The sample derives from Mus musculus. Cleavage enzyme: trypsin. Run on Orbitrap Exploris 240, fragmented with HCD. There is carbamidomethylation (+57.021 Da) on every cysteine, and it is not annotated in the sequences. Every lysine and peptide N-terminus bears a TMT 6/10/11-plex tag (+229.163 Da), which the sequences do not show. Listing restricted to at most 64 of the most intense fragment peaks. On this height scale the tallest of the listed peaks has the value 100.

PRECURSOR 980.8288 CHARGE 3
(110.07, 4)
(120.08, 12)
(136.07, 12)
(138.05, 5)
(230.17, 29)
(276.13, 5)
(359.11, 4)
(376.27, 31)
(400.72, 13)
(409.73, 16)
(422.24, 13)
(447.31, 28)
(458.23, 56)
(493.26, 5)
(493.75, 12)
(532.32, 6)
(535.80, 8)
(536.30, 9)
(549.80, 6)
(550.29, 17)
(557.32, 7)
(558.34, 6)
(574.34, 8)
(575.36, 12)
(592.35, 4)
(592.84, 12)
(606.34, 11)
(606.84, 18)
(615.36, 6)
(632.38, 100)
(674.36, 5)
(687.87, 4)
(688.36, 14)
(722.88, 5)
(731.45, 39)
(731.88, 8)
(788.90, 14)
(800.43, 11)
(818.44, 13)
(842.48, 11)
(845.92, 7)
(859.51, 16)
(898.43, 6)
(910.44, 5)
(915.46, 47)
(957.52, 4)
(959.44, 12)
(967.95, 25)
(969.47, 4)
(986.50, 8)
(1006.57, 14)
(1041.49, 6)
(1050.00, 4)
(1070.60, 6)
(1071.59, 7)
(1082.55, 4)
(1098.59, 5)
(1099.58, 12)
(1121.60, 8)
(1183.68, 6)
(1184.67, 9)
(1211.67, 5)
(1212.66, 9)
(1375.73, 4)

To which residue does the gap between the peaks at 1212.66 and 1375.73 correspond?
Gap 163.07: tyrosine (Y), residue mass 163.06.

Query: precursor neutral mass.
2939.465 Da, found by subtracting 1.00728 from the m/z and multiplying the difference by 3.

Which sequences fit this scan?
1. TSRPEN(deam)AIIYSNNEDFQVGQAK: very high, 99%

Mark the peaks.
- 120.08: F immonium
- 136.07: Y immonium
- 230.17: intact tag
- 276.13: internal-FQ
- 359.11: internal-NED
- 376.27: y1
- 400.72: b5++
- 447.31: y2
- 458.23: b6++
- 493.75: b7++
- 550.29: b8++
- 557.32: b3-NH3
- 558.34: y3-NH3
- 574.34: b3
- 575.36: y3
- 606.84: b9++
- 615.36: y4-NH3
- 632.38: y4
- 688.36: b10++
- 722.88: b11-H2O++
- 731.45: y5
- 731.88: b11++
- 788.90: b12++
- 800.43: b5
- 842.48: y6-NH3
- 845.92: b13++
- 859.51: y6
- 898.43: b6-NH3
- 910.44: b14++
- 915.46: b6
- 959.44: b15-NH3++
- 967.95: b15++
- 969.47: b7-NH3
- 986.50: b7
- 1006.57: y7
- 1041.49: b16++
- 1071.59: a8
- 1082.55: b8-NH3
- 1099.58: b8
- 1121.60: y8
- 1184.67: a9
- 1212.66: b9
- 1375.73: b10

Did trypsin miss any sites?
No missed cleavages.

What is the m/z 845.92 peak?
You are looking at b13++ at m/z 845.92, which corresponds to the first 13 residues (TSRPENAIIYSNN), charge 2+.

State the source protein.
Transketolase (Tkt, P40142), residues 472 to 493.

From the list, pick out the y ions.
y1, y2, y3, y4, y5, y6, y7 and y8.